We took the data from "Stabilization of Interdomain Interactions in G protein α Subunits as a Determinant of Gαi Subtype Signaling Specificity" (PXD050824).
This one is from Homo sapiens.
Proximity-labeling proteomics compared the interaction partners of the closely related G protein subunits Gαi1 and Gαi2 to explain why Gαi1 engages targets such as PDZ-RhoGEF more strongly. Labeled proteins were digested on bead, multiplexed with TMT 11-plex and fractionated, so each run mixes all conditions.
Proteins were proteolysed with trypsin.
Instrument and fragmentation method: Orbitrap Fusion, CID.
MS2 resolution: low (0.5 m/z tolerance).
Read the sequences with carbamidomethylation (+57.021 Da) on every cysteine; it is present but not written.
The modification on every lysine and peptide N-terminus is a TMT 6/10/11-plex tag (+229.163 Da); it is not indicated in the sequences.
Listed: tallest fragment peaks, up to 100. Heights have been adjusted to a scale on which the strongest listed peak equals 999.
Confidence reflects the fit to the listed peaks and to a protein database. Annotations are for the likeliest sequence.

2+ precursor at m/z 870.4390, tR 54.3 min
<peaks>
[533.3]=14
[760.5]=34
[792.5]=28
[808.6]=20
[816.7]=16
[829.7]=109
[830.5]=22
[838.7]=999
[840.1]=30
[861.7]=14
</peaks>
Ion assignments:
* 533.3 = y5
* 792.5 = b6
* 830.5 = y8-NH3
Putative peptide: M[+15.9949]FGGPGTASRPSSSR
Confidence in the match: 60%
Runners-up: anything else (40%)
Observed mass: 1738.863 Da